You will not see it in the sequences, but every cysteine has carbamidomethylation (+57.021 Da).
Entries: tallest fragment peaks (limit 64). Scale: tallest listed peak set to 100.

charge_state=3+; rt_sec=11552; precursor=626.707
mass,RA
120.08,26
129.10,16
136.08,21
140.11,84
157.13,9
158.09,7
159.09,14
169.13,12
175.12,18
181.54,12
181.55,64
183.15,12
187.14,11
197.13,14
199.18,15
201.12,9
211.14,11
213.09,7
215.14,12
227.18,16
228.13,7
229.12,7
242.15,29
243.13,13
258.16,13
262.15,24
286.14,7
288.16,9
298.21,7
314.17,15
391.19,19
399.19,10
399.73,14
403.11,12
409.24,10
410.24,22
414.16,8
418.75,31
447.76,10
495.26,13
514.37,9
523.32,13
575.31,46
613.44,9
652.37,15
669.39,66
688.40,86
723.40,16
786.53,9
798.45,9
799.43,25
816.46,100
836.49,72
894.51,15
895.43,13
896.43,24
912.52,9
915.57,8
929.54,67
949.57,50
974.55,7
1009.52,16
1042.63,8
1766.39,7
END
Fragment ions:
y1 +R	175.12
y2 +S	262.15
y3 +E	391.19
y4 +K(prop)	575.31
y4++	288.16
y5 +L	688.40
y6 +Q	816.46
y7 +L	929.54
y8 +I	1042.63
b2 +IP	211.14
b4 +QA	410.24
b5 +L	523.32
b6 +E	652.37
b7 +K(prop)	836.49
b7++	418.75
b8 +I	949.57
y1-NH3	158.09
y6-H2O	798.45
y6-NH3	799.43
y6-H2O++	399.73
y7-NH3	912.52
y10-H2O++	669.39
a2	183.15
internal IL-CO	199.18
internal LE-CO	215.14
internal IL	227.18
internal LQ	242.15
internal LE	243.13
internal K(prop)I	298.21
internal EK(prop)	314.17
internal PQALEK(prop)	723.40
Potential peptides:
  IPQALEK(prop)ILQLK(prop)ESR - 0.90
Chemical formula: C85H148N22O25; Explained intensity: 63%; Backbone bonds with an ion: 12 of 14; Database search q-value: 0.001; Taxon: Homo sapiens; Order taken from the database: I1-P2, Q3-A4

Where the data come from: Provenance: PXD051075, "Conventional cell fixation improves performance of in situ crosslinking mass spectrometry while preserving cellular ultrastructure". Species in the dataset: Escherichia coli and Homo sapiens. Recorded for this sample: strain: A549; material: cells; treatment: 4% formaldehyde fixation; dose: 1 mM labeling reagent; time: 30 min labeling; medium: Ham's F-12K with 10% FBS. Protease used: trypsin. Instrument: Orbitrap Eclipse, HCD.